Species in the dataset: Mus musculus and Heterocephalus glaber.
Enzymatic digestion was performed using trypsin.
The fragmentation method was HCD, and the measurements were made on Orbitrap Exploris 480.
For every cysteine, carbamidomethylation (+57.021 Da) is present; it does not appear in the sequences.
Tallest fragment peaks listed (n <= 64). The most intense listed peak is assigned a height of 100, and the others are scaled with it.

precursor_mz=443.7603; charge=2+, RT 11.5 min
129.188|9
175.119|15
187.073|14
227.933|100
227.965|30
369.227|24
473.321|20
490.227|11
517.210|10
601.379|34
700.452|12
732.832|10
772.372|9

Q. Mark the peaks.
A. y1 +R = 175.119, y4 +AVK = 473.321, y5 +Q = 601.379, y6 +V = 700.452, b2 +DA = 187.073

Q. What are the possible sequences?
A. DAVQAVKR 0.99